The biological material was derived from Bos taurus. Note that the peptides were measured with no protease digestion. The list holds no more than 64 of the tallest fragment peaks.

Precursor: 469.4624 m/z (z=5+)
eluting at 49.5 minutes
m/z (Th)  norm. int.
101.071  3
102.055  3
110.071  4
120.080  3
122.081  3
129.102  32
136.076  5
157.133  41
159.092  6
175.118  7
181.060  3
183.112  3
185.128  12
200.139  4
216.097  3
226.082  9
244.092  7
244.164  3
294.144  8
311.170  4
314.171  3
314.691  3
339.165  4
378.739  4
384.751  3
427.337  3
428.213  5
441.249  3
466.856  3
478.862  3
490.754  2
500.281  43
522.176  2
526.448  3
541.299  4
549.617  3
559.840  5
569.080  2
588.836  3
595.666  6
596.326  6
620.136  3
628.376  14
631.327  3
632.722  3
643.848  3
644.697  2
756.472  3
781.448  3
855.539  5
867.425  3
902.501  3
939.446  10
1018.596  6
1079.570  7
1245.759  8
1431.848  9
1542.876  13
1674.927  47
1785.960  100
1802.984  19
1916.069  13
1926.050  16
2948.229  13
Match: AIENIQNEWKVYVKKPLDR
Assignment confidence: 99%
Species: Bos taurus; Order taken from the database: A1-I2, N7-E8, K10-V11, P16-D18
Ions assigned:
y1 175.118
y4 500.281
y5 628.376
y5 2+ 314.691
y6 756.472
y6 2+ 378.739
y7 855.539
y8 1018.596
y10 1245.759
y11 1431.848
y13 1674.927
y14 1802.984
y15 1916.069
b2 185.128
b3 314.171
b4 428.213
b5 541.299
y12-H2O 1542.876
y14-NH3 1785.960
a2 157.133
int EN-CO 216.097
int EN-H2O 226.082
int EN 244.092
Imm-Q 101.071
Imm-E 102.055
Imm-Y 136.076
Imm-W 159.092